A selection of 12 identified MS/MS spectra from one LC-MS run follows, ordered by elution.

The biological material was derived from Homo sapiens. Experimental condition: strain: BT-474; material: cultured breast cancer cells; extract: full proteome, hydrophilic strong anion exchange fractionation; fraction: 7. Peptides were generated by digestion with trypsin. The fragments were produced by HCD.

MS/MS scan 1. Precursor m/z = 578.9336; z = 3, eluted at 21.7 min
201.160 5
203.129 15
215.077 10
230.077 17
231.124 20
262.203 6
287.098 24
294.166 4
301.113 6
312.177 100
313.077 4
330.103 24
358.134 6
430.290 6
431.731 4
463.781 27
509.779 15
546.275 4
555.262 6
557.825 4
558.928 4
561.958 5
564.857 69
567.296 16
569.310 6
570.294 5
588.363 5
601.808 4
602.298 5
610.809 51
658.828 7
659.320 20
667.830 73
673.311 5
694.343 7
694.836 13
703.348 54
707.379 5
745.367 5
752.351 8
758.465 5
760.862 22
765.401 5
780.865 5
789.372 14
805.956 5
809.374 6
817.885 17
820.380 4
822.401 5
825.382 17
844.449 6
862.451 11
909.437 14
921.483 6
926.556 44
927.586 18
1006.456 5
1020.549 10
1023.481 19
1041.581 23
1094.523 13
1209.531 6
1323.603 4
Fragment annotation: y2 +HR (312.177); y4 +QD (555.262); y6 +PL (765.401); y7 +P (862.451); y7++ (431.731); y8++ +R (509.779); y9++ +D (567.296); y10++ +S (610.809); y11++ +N (667.830); y12++ +A (703.348); y13++ +D (760.862); y14++ +G (789.372); y15++ +G (817.885); b3 +(carb)-GGG (215.077); b4 +D (330.103); y2-H2O (294.166); y10-H2O++ (601.808); y10-NH3++ (602.298); y11-H2O++ (658.828); y11-NH3++ (659.320); y12-H2O++ (694.343); y12-NH3++ (694.836); y13-NH3++ (752.351); y14-NH3++ (780.865); y15-NH3++ (809.374); int. GGD (230.077); int. DAN (301.113); int. GDAN (358.134)
Shortlist:
#1 (carb)-GGGDANSDRPPLQDHR 99%
Modified residues: carbamylation on the N-terminus
Chemical formula: C68H107N27O27
Protein match: RNA polymerase II-associated protein 1 (RPAP1, Q9BWH6)

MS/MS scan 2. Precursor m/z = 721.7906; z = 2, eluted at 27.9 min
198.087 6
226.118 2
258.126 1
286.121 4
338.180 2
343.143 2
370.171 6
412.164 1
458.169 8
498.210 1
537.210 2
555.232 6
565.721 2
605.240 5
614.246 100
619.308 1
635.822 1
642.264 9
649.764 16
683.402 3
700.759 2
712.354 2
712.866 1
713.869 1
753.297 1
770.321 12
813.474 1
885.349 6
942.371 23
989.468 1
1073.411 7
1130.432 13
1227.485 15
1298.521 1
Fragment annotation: y2 +YR (338.180); y3 +C(cam) (498.210); y4 +G (555.232); y5 +S (642.264); y6 +Q (770.321); y7 +D (885.349); y8 +G (942.371); y9 +M (1073.411); y9++ (537.210); y10 +G (1130.432); y10++ (565.721); y11 +P (1227.485); y11++ (614.246); y12 +A (1298.521); y12++ (649.764); b4 (370.171); y6-NH3 (753.297); y11-H2O++ (605.240); b2-H2O (198.087); int. APG (226.118); int. PGM (286.121); int. PGMG (343.143); int. PGMGD (458.169)
Shortlist:
#1 (carb)-TAPGMGDQSGC(cam)YR 99%
Modified residues: carbamylation on the N-terminus and carbamidomethylation on C11
Chemical formula: C56H87N19O22S2

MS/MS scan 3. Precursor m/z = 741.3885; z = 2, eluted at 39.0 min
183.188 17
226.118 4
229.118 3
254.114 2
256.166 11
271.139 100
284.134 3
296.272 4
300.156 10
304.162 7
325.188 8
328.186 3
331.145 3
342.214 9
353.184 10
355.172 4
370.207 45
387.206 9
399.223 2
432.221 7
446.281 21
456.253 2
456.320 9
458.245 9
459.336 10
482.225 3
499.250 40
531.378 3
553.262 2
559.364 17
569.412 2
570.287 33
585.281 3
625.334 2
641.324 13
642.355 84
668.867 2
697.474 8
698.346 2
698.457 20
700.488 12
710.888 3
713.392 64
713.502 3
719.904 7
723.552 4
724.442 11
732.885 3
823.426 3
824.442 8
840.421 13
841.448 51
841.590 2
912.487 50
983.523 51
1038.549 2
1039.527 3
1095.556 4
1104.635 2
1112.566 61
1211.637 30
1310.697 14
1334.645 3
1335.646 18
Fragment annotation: y2 +ER (304.162); y3 +Q (432.221); y5 +PI (642.355); y6 +A (713.392); y7 +Q (841.448); y8 +A (912.487); y9 +A (983.523); y10 +E (1112.566); y11 +V (1211.637); y12 +V (1310.697); b2 +(carb)-QV (271.139); b3 +V (370.207); b4 +E (499.250); b5 +A (570.287); b6 +A (641.324); b8 +QA (840.421); y5-NH3 (625.334); b2-NH3 (254.114); b3-NH3 (353.184); b4-NH3 (482.225); b5-NH3 (553.262); a3 (342.214); int. VE (229.118); int. VEA (300.156); int. VVE (328.186); int. VVEA (399.223)
Shortlist:
#1 (carb)-QVVEAAQAPIQER 99%
Modified residues: carbamylation on the N-terminus
Chemical formula: C62H104N20O22
Protein match: Ladinin-1 (LAD1, O00515)

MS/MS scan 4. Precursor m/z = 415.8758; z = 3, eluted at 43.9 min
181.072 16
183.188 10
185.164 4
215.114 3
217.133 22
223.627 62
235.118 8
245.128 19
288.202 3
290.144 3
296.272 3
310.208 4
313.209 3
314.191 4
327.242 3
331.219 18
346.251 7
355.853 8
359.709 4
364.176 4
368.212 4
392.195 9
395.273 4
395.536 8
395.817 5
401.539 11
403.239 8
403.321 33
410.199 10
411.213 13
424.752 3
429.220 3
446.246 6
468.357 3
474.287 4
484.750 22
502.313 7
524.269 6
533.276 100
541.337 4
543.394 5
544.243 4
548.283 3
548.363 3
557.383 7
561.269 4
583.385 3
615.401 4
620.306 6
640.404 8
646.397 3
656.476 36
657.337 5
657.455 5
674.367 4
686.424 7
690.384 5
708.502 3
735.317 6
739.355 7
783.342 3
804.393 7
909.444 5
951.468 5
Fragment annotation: y2 +RR (331.219); y3 +D (446.246); y3++ (223.627); y4 +D (561.269); y6++ +FL (411.213); y7++ +F (484.750); y8++ +P (533.276); y8+++ (355.853); b1 +(carb)-H (181.072); y2-H2O (313.209); y2-NH3 (314.191); y3-NH3 (429.220); y3-NH3++ (215.114); y4-NH3 (544.243); y6-NH3 (804.393); y7-NH3 (951.468); y8-H2O++ (524.269); p-NH3+++ (410.199); int. PF-CO (217.133); int. PF (245.128); int. PFF (392.195); int. PFFLD (620.306)
Shortlist:
#1 (carb)-HPFFLDDRR 99%
Modified residues: carbamylation on the N-terminus
Chemical formula: C56H80N18O15
Protein match: Acid ceramidase (ASAH1, Q13510)

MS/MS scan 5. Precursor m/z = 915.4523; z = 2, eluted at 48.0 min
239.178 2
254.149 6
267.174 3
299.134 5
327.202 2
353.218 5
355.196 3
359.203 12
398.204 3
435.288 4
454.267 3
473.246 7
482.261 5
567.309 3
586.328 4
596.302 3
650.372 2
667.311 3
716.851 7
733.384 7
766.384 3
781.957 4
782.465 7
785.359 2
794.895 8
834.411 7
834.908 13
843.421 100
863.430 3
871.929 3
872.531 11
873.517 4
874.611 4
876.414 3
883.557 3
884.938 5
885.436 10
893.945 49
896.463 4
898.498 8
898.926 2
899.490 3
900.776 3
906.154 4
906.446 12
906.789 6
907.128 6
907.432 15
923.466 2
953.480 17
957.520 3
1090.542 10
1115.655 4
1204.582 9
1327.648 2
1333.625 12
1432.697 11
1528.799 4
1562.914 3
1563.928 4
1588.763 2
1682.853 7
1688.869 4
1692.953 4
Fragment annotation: y3 +PSR (359.203); y4 +N (473.246); y5 +L (586.328); y7 +YF (896.463); y8 +G (953.480); y9 +H (1090.542); y10 +N (1204.582); y11 +E (1333.625); y11++ (667.311); y12 +V (1432.697); y12++ (716.851); y13++ +V (766.384); y14++ +G (794.895); y15++ +P (843.421); b3 +(carb)-TPG (299.134); b4 +V (398.204); y15-H2O++ (834.411); y15-NH3++ (834.908); p-H2O++ (906.446); int. PGV (254.149); int. PGVV (353.218); int. PGVVE (482.261); int. PGVVEN (596.302)
Shortlist:
#1 (carb)-TPGVVENHGYFLNPSR 99%
Modified residues: carbamylation on the N-terminus
Chemical formula: C81H120N24O25
Protein match: Ubiquitin conjugation factor E4 A (UBE4A, Q14139)

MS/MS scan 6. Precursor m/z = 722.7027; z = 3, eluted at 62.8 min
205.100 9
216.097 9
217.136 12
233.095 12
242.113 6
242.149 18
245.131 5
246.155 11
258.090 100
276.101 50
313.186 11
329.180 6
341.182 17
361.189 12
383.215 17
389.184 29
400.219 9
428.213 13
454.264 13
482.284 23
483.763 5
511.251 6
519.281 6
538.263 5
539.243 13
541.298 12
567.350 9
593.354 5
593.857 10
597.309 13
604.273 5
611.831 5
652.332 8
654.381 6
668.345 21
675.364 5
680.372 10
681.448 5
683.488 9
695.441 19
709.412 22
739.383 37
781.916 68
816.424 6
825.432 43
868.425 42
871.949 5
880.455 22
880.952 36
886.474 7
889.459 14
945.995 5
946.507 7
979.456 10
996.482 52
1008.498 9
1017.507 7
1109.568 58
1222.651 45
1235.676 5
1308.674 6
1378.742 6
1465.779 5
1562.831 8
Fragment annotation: y2 +AR (246.155); y3 +H (383.215); y4 +V (482.284); y5 +D (597.309); y6 +A (668.345); y7 +A (739.383); y8 +E (868.425); y9 +Q (996.482); y10 +L (1109.568); y11 +I (1222.651); y11++ (611.831); y13 +GV (1378.742); y14 +S (1465.779); y15 +P (1562.831); y15++ (781.916); y16++ +S (825.432); y17++ +Q (889.459); y18++ +I (945.995); b2 +(carb)-TM (276.101); b3 +I (389.184); b5 +QS (604.273); y9-NH3 (979.456); y16-H2O++ (816.424); y17-H2O++ (880.455); y17-NH3++ (880.952); b2-H2O (258.090); a3 (361.189); int. QS (216.097); int. MI-CO (217.136); int. PSG (242.113); int. IQ (242.149); int. MI (245.131); int. IQS (329.180); int. PSGV (341.182); int. PSGVI (454.264); int. PSGVIL (567.350)
Shortlist:
#1 (carb)-TMIQSPSGVILQEAADVHAR 99%
Modified residues: carbamylation on the N-terminus
Chemical formula: C91H152N28O31S
Protein match: Desmoplakin (DSP, P15924)

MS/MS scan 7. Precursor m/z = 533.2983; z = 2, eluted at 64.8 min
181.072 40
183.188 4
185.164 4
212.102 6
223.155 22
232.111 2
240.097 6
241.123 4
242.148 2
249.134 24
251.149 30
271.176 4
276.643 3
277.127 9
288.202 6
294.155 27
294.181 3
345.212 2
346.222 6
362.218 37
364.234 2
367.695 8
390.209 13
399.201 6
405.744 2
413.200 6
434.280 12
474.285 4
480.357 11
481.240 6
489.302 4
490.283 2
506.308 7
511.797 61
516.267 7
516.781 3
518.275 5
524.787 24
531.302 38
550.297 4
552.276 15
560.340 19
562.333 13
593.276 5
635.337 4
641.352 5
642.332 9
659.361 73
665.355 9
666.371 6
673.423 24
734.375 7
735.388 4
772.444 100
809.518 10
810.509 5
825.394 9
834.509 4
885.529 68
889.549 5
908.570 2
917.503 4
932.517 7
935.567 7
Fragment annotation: y2 +LR (288.202); y3 +W (474.285); y4 +G (531.302); y5 +Q (659.361); y6 +L (772.444); y7 +L (885.529); b1 +(carb)-H (181.072); b2 +L (294.155); y2-NH3 (271.176); y5-NH3 (642.332); b4-NH3 (518.275); p-NH3++ (524.787); int. LQ (242.148)
Shortlist:
#1 (carb)-HLLQGWLR 99%
Modified residues: carbamylation on the N-terminus
Chemical formula: C49H76N16O11
Protein match: Condensin complex subunit 3 (NCAPG, Q9BPX3)

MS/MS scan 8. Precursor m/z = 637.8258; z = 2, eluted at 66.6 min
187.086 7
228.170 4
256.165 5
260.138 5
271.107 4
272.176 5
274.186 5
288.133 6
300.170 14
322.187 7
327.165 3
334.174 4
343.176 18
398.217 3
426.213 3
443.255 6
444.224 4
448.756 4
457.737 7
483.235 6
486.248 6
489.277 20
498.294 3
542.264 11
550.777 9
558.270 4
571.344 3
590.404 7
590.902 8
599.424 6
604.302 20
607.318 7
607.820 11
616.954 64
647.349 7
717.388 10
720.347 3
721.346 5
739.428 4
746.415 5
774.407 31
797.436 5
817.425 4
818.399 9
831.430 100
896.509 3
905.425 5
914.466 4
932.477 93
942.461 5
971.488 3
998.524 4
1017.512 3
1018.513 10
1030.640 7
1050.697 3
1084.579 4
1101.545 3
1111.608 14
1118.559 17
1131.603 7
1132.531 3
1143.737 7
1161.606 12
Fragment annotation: y2 +VR (274.186); y4 +NT (489.277); y5 +D (604.302); y6 +L (717.388); y7 +G (774.407); y8 +G (831.430); y9 +T (932.477); y10 +W (1118.559); b2 +(carb)-LW (343.176); b3 +T (444.224); b5 +GG (558.270); y9-H2O (914.466); y9-H2O++ (457.737); y10-H2O++ (550.777); b3-H2O (426.213); b4-H2O (483.235); int. WT-CO (260.138); int. WT (288.133)
Shortlist:
#1 (carb)-LWTGGLDNTVR 99%
Modified residues: carbamylation on the N-terminus
Chemical formula: C55H87N17O18

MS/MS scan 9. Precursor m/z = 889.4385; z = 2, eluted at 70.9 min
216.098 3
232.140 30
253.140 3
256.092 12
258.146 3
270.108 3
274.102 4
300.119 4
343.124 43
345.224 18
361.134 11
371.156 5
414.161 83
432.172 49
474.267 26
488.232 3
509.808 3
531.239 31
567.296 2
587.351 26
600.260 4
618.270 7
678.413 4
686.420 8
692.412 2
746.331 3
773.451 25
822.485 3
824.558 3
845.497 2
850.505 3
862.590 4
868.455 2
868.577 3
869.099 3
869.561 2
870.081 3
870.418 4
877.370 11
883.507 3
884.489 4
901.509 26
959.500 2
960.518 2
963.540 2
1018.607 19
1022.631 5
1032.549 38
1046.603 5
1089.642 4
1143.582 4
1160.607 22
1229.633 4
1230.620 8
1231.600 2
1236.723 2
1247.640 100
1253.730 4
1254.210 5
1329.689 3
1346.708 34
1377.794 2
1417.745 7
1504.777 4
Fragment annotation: y2 +GR (232.140); y3 +L (345.224); y4 +E (474.267); y5 +I (587.351); y6 +V (686.420); y7 +S (773.451); y8 +Q (901.509); y9 +M (1032.549); y10 +Q (1160.607); y11 +S (1247.640); y12 +V (1346.708); y13 +A (1417.745); y14 +S (1504.777); b2 +(carb)-TE (274.102); b3 +S (361.134); b4 +A (432.172); b5 +V (531.239); b6 +S (618.270); b7 +Q (746.331); b8 +M (877.370); y8-H2O (883.507); y8-NH3 (884.489); y10-NH3 (1143.582); y11-H2O (1229.633); y11-NH3 (1230.620); y12-NH3 (1329.689); b2-H2O (256.092); b3-H2O (343.124); b4-H2O (414.161); b6-H2O (600.260); int. SQ (216.098); int. SAV (258.146)
Shortlist:
#1 (carb)-TESAVSQMQSVIELGR 99%
Modified residues: carbamylation on the N-terminus
Chemical formula: C72H124N22O28S
Protein match: Isoleucine--tRNA ligase, cytoplasmic (IARS1, P41252)

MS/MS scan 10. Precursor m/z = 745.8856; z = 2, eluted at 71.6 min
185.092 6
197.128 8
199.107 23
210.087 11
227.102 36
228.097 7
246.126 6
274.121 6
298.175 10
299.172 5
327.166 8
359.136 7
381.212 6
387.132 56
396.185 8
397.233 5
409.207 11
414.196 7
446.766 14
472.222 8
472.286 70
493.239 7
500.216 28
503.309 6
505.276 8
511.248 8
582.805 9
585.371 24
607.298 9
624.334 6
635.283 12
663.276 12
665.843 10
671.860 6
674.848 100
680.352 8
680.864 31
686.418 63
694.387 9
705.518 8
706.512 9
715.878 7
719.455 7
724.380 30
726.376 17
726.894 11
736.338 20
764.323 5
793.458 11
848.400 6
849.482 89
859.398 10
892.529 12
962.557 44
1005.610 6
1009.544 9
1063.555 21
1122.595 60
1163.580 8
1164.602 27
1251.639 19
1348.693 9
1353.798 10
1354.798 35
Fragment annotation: y4 (472.286); y5 +L (585.371); y6 +T (686.418); y7 +Y (849.482); y8 +L (962.557); y9 +C(cam) (1122.595); y10 +E (1251.639); y11 +P (1348.693); y11++ (674.848); y11-H2O++ (665.843); int. PS (185.092); int. PE-CO (199.107); int. PE (227.102); int. C(cam)L-CO (246.126); int. C(cam)L (274.121); int. LPS (298.175); int. PEC(cam) (387.132); int. PEC(cam)L (500.216); int. PEC(cam)LY (663.276); int. PEC(cam)LYT (764.323)
Shortlist:
#1 (carb)-VPEC(cam)LYTLPSLR 99%
Modified residues: carbamylation on the N-terminus and carbamidomethylation on C4
Chemical formula: C66H107N17O20S
Protein match: Protein flightless-1 homolog (FLII, Q13045)

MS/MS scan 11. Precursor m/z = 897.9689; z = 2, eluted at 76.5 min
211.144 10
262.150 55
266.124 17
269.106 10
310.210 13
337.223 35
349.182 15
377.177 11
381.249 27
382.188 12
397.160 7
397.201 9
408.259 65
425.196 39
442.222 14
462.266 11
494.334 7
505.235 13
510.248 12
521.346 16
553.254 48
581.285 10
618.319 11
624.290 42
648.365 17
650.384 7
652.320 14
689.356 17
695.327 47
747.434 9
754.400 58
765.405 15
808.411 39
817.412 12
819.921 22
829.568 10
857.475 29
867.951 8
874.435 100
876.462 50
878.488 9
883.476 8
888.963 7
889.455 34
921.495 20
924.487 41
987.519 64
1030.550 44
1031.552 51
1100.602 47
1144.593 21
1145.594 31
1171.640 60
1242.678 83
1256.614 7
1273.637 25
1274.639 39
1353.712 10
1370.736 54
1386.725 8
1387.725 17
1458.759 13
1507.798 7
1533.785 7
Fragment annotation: y2 +SR (262.150); y3 +D (377.177); y4 +Q (505.235); y5 +L (618.319); y6 +A (689.356); y7 +Q (817.412); y8 +G (874.435); y9 +L (987.519); y10 +L (1100.602); y11 +A (1171.640); y12 +A (1242.678); y13 +Q (1370.736); y14 +H (1507.798); y14++ (754.400); y15++ +M (819.921); b3 +(carb)-LMH (425.196); b4 +Q (553.254); b5 +A (624.290); b6 +A (695.327); b7 +L (808.411); b8 +L (921.495); b14 (1533.785); y13-NH3 (1353.712); a3 (397.201); p-H2O++ (888.963); p-NH3++ (889.455); int. HQ (266.124); int. MH (269.106)
Shortlist:
#1 (carb)-LMHQAALLGQALQDSR 99%
Modified residues: carbamylation on the N-terminus
Chemical formula: C75H127N25O24S
Protein match: Thioredoxin reductase 1, cytoplasmic (TXNRD1, Q16881)

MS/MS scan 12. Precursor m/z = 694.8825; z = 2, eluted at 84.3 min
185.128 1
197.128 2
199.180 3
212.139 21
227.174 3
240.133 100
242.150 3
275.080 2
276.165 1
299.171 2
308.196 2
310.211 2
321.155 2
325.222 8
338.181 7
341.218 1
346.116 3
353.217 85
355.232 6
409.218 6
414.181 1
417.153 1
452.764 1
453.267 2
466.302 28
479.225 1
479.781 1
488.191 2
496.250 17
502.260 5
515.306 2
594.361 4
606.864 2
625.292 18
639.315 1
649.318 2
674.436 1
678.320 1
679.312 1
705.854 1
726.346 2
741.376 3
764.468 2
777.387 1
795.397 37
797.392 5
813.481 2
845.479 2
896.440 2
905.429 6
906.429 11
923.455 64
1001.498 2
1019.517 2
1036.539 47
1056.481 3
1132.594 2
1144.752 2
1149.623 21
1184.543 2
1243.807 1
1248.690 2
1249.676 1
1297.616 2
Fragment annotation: y2 +YR (338.181); y3 +A (409.218); y4 +S (496.250); y5 +E (625.292); y7 +VA (795.397); y8 +Q (923.455); y9 +L (1036.539); y10 +L (1149.623); y11 +V (1248.690); b2 +(carb)-PV (240.133); b3 +L (353.217); b4 +L (466.302); b5 +Q (594.361); b7 +VA (764.468); y2-NH3 (321.155); y4-NH3 (479.225); y6-H2O (678.320); y7-H2O (777.387); y8-NH3 (906.429); y9-NH3 (1019.517); y10-NH3 (1132.594); a2 (212.139); a3 (325.222); int. LL-CO (199.180); int. LL (227.174); int. LQ (242.150); int. QVA (299.171); int. LQV (341.218); int. LLQ (355.232)
Shortlist:
#1 (carb)-PVLLQVAESAYR 99%
Modified residues: carbamylation on the N-terminus
Chemical formula: C62H101N17O19
Protein match: Electrogenic aspartate/glutamate antiporter SLC25A13, mitochondrial (SLC25A13, Q9UJS0)